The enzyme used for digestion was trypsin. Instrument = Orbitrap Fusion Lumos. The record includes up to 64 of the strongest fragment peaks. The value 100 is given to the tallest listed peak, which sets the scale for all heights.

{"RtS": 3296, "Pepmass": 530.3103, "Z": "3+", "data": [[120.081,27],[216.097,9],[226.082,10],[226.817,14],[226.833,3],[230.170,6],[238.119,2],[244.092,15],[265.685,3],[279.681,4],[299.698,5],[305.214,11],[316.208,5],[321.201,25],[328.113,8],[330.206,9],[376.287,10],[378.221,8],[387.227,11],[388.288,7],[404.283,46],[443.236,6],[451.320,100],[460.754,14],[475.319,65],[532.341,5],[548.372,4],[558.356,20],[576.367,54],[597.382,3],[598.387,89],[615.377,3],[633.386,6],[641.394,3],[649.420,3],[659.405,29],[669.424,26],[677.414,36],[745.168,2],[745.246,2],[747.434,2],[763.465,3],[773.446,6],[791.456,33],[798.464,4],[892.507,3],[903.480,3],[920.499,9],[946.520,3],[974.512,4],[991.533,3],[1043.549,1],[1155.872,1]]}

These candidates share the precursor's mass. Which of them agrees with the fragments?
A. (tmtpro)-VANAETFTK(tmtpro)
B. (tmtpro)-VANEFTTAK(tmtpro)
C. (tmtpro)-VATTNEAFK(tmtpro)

Chosen: C ((tmtpro)-VATTNEAFK(tmtpro)).

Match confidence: 0.99
Matched peaks:
imm(F)	120.081
int(TN)	216.097
int(NE-H2O)	226.082
int(NE)	244.092
y2²⁺	299.698
intact tag	305.214
a1	376.287
b1	404.283
y1	451.320
b2	475.319
a3	548.372
b3-H2O	558.356
b3	576.367
y2	598.387
a4	649.420
b4-H2O	659.405
y3	669.424
b4	677.414
a5	763.465
b5-H2O	773.446
b5	791.456
y4	798.464
a6	892.507
b6-NH3	903.480
b6	920.499
b7-NH3	974.512
b7	991.533